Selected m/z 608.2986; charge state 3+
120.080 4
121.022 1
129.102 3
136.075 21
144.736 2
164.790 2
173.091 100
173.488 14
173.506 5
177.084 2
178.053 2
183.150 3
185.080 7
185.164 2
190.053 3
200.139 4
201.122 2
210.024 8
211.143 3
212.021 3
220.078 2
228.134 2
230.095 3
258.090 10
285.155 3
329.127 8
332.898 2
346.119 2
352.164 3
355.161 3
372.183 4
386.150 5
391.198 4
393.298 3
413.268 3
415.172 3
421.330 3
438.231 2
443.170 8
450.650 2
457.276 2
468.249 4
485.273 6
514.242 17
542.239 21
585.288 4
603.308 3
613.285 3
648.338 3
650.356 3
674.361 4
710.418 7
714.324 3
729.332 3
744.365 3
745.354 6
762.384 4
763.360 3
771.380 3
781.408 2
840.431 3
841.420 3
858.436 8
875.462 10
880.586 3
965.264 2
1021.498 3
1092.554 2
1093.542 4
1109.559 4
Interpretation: SGLNIYNLYAPC[Carbamidomethyl]AGGVPG, probability 90%
PTMs: carbamidomethylation on C12; Cleavages seen: 7 of 17; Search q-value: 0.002; Species: Mus musculus; Peptide ends: one end was not made by the enzyme; Stretches of unproven order: S1-N4, Y9-A10, P11-V16, P17-G18
Labelled peaks:
- 173.091: y2
- 136.075: imm. Y
- 542.239: internal-PC[Carbamidomethyl]AGGV
- 875.462: b8
- 258.090: internal-PC[Carbamidomethyl]
- 858.436: b8-NH3
- 443.170: internal-PC[Carbamidomethyl]AGG
- 329.127: internal-APC[Carbamidomethyl]
- 485.273: b5
- 745.354: b7-NH3
- 386.150: internal-PC[Carbamidomethyl]AG
- 372.183: b4
- 391.198: internal-NIY
- 762.384: b7
- 200.139: internal-LN-CO
- 1109.559: b10
- 468.249: b5-NH3
- 744.365: b7-H2O
- 230.095: internal-PC[Carbamidomethyl]-CO
- 648.338: b6
- 285.155: internal-GLN
- 355.161: b4-NH3
- 1021.498: b9-NH3
- 714.324: y8
- 228.134: internal-LN
- 457.276: a5
- 346.119: internal-C[Carbamidomethyl]AGG
- 1092.554: b10-NH3

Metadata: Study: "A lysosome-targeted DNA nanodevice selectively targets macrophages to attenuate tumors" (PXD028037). The sample was taken from Mus musculus. Proteins were subjected to digestion with trypsin. MS/MS on Orbitrap Fusion Lumos, fragmentation by HCD.